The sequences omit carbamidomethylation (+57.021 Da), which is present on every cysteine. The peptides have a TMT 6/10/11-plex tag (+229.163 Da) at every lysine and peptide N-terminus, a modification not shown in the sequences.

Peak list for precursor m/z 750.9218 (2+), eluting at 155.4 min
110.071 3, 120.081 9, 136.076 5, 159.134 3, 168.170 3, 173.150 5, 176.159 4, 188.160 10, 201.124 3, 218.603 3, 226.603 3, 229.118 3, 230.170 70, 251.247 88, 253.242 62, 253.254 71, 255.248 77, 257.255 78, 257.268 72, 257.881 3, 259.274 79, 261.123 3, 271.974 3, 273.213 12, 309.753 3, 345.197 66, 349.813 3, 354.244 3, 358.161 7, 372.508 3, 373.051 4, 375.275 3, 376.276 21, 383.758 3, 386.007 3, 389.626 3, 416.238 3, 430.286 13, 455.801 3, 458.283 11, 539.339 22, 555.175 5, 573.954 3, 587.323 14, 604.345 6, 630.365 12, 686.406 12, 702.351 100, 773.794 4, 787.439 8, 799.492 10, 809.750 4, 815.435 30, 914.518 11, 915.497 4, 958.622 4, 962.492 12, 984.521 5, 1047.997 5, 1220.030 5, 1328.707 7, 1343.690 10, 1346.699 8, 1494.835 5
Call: DIEDLFYK
Chance of being right: 0.99
Next best: -
Modified residues: only the fixed ones
Error: +0.9 ppm
Bond coverage: 7 of 7
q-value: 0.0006
Neutral mass: 1499.829 Da
Residues the ladder does not order: none
Fragment assignments: 120.081 immonium F, 136.076 immonium Y, 230.170 whole tag, 345.197 b1, 358.161 internal IED, 376.276 y1, 430.286 a2, 458.283 b2, 539.339 y2, 587.323 b3, 686.406 y3, 702.351 b4, 787.439 a5, 799.492 y4, 815.435 b5, 914.518 y5

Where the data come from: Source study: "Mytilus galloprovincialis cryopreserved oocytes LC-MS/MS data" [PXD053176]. Taxonomy: Mytilus galloprovincialis. Sample conditions: material: oocytes; multiplexed conditions: seawater control, DMSO 1.5 M, ethylene glycol 1.5 M, each cryoprotectant with flash freezing or monitored slow freezing; fraction: 4. Peptides were generated by digestion with trypsin. Measurements were performed with LTQ Orbitrap Elite as the instrument.